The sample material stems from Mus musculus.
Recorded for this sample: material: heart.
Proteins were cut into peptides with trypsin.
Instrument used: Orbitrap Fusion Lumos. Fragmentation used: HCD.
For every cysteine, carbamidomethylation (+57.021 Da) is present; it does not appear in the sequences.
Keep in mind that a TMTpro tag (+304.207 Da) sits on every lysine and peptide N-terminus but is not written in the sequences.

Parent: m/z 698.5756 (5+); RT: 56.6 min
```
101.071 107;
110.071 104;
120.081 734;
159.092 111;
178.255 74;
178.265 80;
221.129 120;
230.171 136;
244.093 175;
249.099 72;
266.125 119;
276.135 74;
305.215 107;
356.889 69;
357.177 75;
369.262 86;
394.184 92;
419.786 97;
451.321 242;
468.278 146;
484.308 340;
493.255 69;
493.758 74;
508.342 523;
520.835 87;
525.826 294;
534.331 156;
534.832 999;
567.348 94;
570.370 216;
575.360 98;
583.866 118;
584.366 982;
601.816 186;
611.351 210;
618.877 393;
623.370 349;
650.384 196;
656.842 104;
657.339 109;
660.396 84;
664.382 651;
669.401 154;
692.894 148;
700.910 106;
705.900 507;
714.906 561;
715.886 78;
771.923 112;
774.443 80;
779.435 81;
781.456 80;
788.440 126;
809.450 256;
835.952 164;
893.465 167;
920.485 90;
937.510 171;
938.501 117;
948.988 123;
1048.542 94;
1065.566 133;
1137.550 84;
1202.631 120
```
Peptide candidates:
* KTETVCTFQDGALVQHQQWDGK (0.99)
Mods: only the fixed ones
Chemical formula: C135[13C]21H245N35[15N]6O46S
Calculated monoisotopic mass: 3487.8340 Da
Error: +2.2 ppm
Explained intensity: 76%
Bond coverage: 19 of 21
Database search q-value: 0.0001
Source protein: Fatty acid-binding protein 5 (Fabp5, Q05816)
Protein positions: 82-103
Neutral mass: 3487.842 Da
Order not fixed by the main ion series: L13-Q15
Peaks accounted for: {"y1 +K": 451.321, "y2 +G": 508.342, "y3 +D": 623.370, "y4 +W": 809.450, "y5 +Q": 937.510, "y6 +Q": 1065.566, "y7 +H": 1202.631, "y7²⁺": 601.816, "y10²⁺ +LVQ": 771.923, "y12²⁺ +GA": 835.952, "y13²⁺ +D": 893.465, "b1²⁺ +K": 369.262, "b2²⁺ +T": 419.786, "b3²⁺ +E": 484.308, "b4²⁺ +T": 534.832, "b5²⁺ +V": 584.366, "b6²⁺ +C": 664.382, "b7²⁺ +T": 714.906, "b8²⁺ +F": 788.440, "b11²⁺ +QDG": 938.501, "y5-NH3": 920.485, "y6-NH3": 1048.542, "y8-H2O²⁺": 656.842, "y8-NH3²⁺": 657.339, "y14-NH3²⁺": 948.988, "b4-H2O²⁺": 525.826, "b5-H2O²⁺": 575.360, "b7-H2O²⁺": 705.900, "b8-H2O²⁺": 779.435, "int QD": 244.093, "int QH": 266.125, "int FQ": 276.135, "int DGAL": 357.177, "int QHQ": 394.184, "int VQHQ": 493.255, "immonium Q": 101.071, "immonium H": 110.071, "immonium F": 120.081, "immonium W": 159.092, "whole tag": 305.215}